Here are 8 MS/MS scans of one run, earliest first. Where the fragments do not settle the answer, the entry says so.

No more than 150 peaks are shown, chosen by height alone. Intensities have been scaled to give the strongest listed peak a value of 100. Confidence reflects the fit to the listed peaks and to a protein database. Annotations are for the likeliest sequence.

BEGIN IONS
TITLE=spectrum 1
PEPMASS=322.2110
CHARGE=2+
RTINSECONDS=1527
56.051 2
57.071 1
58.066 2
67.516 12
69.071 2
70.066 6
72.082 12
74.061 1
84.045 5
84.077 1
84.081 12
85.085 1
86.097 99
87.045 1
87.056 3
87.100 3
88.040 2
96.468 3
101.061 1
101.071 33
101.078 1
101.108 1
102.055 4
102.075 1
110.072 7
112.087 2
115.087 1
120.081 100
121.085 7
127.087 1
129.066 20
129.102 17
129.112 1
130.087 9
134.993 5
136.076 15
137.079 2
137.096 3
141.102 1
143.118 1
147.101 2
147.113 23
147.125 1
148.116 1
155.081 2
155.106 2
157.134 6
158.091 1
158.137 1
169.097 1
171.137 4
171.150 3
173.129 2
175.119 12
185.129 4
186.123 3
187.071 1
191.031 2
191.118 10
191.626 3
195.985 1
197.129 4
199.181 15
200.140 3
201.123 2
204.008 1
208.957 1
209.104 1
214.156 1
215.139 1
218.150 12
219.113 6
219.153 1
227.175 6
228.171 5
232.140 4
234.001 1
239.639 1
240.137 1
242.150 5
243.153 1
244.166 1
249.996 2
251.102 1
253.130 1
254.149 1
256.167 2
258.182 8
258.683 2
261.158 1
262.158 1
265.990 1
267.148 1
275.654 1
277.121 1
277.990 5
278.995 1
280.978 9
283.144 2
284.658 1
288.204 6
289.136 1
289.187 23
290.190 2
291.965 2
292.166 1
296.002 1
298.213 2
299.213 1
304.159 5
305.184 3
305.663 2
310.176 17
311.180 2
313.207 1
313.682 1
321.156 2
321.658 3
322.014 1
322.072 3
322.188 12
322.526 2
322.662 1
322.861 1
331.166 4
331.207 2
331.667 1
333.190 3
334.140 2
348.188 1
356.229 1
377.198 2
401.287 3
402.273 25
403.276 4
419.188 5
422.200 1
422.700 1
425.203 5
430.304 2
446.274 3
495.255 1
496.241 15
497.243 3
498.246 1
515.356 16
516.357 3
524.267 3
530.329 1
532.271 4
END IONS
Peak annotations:
ion	m/z
y(1) +K	147.113
y(2) +A	218.150
y(3) +A	289.187
y(4) +I	402.273
y(5) +I	515.356
y(5)++	258.182
b(2) +GA	129.066
b(3) +I	242.150
y(1)-H2O	129.102
y(1)-NH3	130.087
y(2)-H2O	200.140
y(2)-NH3	201.123
a(2)	101.071
a(3)	214.156
precursor-H2O++	313.207
IAA internal	256.167
AII internal	298.213
Imm-K-NH3	84.081
Imm-L/I	86.097
Imm-K	101.108
Imm-K-NH3 iso1	85.085
Imm-L/I iso1	87.100
y(1) iso1	148.116
y(2) iso1	219.153
b(3) iso1	243.153
y(5)++ iso1	258.683
y(3) iso1	290.190
y(4) iso1	403.276
y(5) iso1	516.357
Peptide: GAIIAAK (confidence 0.55)

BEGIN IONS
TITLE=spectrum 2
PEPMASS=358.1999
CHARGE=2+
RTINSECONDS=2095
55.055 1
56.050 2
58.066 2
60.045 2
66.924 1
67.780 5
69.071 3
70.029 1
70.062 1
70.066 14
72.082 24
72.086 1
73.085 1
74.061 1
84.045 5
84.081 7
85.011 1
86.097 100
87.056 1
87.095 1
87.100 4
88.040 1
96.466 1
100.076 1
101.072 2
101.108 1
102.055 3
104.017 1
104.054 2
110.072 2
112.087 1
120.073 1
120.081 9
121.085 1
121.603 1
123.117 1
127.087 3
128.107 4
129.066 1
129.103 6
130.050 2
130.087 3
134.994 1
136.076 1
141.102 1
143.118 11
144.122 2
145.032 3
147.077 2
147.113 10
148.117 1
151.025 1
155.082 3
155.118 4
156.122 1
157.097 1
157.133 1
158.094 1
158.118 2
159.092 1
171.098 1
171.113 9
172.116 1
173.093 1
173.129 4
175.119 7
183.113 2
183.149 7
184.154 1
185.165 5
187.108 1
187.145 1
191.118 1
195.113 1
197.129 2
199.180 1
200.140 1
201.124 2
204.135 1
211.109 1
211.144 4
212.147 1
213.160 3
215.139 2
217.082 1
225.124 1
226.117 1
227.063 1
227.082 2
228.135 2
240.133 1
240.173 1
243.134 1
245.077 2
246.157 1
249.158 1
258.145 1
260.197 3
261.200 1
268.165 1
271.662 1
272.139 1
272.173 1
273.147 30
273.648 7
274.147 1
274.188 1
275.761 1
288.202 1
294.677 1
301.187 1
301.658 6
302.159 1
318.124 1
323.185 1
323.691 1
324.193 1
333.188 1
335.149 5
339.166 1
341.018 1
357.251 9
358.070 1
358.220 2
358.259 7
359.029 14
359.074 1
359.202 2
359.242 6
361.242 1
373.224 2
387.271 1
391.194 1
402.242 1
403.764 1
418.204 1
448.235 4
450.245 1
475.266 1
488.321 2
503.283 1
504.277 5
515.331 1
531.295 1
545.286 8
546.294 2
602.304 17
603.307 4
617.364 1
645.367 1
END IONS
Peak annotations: no assignments
Peptide: unassigned

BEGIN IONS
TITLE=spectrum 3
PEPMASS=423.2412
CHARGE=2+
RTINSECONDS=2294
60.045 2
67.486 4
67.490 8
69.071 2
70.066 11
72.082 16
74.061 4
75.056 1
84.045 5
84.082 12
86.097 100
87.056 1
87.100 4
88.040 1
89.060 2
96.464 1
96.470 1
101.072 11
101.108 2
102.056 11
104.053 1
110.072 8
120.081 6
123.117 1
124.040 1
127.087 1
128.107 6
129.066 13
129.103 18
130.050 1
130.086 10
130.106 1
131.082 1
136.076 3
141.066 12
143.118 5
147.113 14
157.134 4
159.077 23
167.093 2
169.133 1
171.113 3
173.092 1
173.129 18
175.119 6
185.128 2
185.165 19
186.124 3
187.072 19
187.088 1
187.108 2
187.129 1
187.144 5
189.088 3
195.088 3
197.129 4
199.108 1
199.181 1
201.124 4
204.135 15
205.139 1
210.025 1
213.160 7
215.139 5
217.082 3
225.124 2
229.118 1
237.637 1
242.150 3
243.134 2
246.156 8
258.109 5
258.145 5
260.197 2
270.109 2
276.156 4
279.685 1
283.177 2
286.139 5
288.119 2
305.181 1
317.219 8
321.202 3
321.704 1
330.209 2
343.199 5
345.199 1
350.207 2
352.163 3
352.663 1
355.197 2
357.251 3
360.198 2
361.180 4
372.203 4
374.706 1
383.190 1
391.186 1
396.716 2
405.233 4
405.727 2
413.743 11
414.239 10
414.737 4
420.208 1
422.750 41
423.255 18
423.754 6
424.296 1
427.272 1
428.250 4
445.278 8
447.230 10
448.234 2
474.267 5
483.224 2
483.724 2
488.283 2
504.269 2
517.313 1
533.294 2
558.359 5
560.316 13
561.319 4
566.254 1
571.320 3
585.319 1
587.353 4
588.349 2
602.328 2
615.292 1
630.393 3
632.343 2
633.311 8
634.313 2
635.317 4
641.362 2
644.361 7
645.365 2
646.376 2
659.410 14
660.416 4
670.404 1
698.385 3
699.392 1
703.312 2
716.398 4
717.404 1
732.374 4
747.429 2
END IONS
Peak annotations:
ion	m/z
y(1) +K	147.113
y(2) +G	204.135
y(3) +I	317.219
y(4) +Q	445.278
y(5) +I	558.359
y(5)++	279.685
y(6) +T	659.410
y(6)++	330.209
b(2) +GE	187.072
b(3) +T	288.119
y(1)-H2O	129.103
y(1)-NH3	130.086
y(2)-H2O	186.124
y(2)-NH3	187.108
y(4)-NH3	428.250
y(6)-H2O++	321.202
b(3)-H2O	270.109
b(4)-H2O	383.190
a(2)	159.077
precursor-H2O++	414.239
TIQ internal	343.199
Imm-T	74.061
Imm-E-H2O	84.045
Imm-K-NH3	84.082
Imm-L/I	86.097
Imm-Q	101.072
Imm-K	101.108
Imm-E	102.056
Imm-L/I iso1	87.100
y(1)-H2O iso1	130.106
y(2) iso1	205.139
y(6)-H2O++ iso1	321.704
precursor-H2O++ iso1	414.737
y(6) iso1	660.416
Peptide: GETIQIGK (confidence 0.95)
Matched intensity: 41% | Protein: ATP-citrate synthase (WBGene00276589, A0A2A6B4Z6) | Position in protein: 89-96 | Organism: Pristionchus pacificus

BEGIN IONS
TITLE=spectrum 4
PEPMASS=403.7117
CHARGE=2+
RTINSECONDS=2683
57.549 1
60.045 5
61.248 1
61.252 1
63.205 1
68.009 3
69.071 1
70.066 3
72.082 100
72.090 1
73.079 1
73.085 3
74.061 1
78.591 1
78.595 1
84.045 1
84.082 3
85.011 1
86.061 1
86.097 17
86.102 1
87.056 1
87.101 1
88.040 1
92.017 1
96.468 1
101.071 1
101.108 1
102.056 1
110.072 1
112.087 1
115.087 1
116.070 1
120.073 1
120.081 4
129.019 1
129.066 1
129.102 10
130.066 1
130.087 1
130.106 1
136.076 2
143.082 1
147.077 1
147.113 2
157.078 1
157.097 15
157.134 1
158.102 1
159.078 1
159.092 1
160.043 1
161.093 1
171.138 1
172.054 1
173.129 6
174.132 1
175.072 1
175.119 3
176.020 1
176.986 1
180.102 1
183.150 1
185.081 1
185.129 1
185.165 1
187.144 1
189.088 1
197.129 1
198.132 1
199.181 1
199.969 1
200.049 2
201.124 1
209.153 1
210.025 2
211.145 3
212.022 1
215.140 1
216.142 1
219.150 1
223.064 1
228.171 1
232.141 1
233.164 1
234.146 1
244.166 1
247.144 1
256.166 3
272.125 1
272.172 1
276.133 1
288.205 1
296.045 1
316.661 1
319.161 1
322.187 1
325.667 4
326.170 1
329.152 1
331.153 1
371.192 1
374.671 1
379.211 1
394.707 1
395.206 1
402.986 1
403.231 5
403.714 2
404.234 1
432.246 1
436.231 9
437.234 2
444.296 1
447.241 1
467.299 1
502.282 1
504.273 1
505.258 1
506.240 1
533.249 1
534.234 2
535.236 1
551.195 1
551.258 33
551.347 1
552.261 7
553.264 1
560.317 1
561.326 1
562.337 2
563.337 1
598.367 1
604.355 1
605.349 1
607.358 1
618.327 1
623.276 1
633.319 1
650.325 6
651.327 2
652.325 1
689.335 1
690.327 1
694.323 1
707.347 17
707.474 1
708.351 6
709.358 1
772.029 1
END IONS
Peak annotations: no assignments
Peptide: unassigned

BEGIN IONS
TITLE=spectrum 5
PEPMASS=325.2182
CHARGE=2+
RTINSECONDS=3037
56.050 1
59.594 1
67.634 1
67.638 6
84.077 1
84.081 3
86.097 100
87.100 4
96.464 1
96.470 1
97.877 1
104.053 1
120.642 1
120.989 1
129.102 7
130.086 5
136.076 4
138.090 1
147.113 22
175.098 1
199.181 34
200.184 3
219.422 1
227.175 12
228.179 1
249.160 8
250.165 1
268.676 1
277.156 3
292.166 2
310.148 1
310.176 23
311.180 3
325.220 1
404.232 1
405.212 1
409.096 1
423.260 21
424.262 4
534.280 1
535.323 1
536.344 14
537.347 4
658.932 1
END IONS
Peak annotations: no assignments
Peptide: not identified

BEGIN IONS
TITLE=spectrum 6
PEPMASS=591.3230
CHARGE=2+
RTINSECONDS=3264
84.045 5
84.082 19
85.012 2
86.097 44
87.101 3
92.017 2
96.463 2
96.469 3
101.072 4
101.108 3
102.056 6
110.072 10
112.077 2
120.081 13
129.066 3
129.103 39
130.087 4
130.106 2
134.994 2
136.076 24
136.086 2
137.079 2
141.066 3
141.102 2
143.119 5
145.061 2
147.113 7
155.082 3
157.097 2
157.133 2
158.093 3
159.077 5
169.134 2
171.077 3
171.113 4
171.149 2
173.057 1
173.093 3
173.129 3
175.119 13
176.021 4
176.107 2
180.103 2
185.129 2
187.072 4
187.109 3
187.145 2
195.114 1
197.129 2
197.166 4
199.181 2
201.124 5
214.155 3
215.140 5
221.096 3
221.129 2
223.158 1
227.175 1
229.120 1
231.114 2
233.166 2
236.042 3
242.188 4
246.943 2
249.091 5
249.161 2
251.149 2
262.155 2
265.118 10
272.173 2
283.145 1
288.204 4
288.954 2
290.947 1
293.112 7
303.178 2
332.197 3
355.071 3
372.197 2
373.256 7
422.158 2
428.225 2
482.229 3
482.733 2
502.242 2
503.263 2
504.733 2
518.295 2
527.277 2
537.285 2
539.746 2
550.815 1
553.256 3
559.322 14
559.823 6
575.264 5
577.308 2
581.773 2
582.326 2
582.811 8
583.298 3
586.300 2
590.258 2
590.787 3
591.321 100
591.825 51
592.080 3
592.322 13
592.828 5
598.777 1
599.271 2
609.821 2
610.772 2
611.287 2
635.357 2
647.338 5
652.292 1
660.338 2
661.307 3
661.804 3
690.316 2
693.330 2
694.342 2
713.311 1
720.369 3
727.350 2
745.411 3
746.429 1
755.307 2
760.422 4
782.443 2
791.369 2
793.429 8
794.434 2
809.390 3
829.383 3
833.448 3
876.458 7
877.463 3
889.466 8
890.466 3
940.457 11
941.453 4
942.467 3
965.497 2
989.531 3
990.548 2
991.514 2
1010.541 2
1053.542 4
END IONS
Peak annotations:
ion	m/z
y(1) +R	175.119
y(3) +VV	373.256
y(5) +FD	635.357
y(7) +SA	793.429
y(8) +M(ox)	940.457
y(9) +I	1053.542
y(9)++	527.277
b(2) +KI	242.188
b(7)	809.390
y(1)-NH3	158.093
y(8)-CH4SO	876.458
b(3)-NH3	372.197
b(7)-H2O	791.369
b(9)-H2O	989.531
a(1)	101.108
precursor-CH4SO++	559.322
precursor-H2O++	582.326
precursor-NH3++	582.811
precursor++	591.321
Imm-K-NH3	84.082
Imm-L/I	86.097
Imm-F	120.081
Imm-L/I iso1	87.101
precursor-CH4SO++ iso1	559.823
precursor++ iso1	591.825
precursor++ iso2	592.322
precursor++ iso3	592.828
y(7) iso1	794.434
y(8)-CH4SO iso1	877.463
y(8) iso1	941.453
Peptide: KIM(ox)SAFDVVR (confidence 0.75)

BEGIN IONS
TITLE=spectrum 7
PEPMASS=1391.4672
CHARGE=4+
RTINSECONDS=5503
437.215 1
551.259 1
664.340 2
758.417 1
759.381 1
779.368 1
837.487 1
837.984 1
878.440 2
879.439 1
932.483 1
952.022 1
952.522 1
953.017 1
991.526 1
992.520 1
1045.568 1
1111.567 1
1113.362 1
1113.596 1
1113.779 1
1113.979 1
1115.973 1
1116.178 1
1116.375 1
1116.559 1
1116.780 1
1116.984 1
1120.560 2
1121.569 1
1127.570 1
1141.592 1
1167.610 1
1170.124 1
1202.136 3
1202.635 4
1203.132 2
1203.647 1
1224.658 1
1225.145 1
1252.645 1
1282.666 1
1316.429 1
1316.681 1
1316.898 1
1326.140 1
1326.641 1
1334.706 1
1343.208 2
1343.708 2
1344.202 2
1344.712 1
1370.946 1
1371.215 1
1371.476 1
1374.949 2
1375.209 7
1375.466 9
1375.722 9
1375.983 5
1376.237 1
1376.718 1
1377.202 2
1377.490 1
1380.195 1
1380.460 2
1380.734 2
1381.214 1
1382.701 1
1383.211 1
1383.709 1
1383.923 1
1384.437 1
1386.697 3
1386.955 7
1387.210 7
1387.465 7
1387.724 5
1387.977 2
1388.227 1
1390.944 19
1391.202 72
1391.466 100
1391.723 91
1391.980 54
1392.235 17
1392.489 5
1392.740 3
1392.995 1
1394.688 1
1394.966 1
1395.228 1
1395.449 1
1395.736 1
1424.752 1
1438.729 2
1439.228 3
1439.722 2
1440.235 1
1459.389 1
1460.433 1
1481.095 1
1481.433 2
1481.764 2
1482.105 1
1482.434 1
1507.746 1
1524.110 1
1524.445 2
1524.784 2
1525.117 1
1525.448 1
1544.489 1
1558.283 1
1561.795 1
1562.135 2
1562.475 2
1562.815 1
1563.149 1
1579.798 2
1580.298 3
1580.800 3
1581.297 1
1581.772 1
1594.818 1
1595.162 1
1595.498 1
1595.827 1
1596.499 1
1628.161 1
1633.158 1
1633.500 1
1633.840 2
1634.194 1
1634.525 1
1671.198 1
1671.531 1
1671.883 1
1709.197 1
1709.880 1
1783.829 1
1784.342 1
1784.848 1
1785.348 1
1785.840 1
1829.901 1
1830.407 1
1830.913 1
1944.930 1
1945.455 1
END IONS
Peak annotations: no assignments
Peptide: unassigned

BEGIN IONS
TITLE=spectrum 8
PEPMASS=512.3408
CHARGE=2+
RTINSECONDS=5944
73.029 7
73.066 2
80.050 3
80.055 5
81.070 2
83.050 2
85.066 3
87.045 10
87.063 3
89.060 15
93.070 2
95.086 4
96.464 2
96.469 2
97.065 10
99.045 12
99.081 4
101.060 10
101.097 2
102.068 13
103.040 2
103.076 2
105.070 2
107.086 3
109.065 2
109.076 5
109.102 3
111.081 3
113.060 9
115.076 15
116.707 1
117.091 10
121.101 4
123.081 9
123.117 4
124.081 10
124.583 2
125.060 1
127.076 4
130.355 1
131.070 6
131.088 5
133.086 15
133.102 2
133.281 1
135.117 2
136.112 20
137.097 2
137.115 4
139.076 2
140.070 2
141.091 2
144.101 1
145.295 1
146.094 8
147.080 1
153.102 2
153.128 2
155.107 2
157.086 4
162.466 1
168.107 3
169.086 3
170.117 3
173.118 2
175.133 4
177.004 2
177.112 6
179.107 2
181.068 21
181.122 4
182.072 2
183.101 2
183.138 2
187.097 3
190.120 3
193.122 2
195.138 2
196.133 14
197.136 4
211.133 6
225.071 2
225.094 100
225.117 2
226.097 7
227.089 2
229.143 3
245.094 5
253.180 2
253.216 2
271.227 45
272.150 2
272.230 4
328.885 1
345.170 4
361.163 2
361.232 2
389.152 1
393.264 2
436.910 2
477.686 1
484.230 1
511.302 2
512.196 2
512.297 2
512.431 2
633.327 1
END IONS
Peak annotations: no assignments
Peptide: not identified

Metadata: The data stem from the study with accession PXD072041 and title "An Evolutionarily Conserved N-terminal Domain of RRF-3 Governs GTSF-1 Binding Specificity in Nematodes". Species listed for the study: Caenorhabditis briggsae and Pristionchus pacificus. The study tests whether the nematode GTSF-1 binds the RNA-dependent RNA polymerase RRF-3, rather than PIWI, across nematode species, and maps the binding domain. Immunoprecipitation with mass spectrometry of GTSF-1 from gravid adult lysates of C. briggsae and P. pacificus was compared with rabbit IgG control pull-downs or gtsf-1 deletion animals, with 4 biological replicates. Gravid adult lysate immunoprecipitation; short SDS-PAGE run, in-gel trypsin digestion, StageTip desalting; nano-LC C18 94 min gradient on Q Exactive Plus, top 10 data-dependent acquisition, label-free quantification with MaxQuant. Sample conditions: material: whole animals (gravid adults); genotype: wild type; treatment: IgG control (rabbit IgG); time: adult; extract: immunoprecipitation. For digestion, trypsin was used. Instrument used: Q Exactive Plus. Fragmentation used: HCD.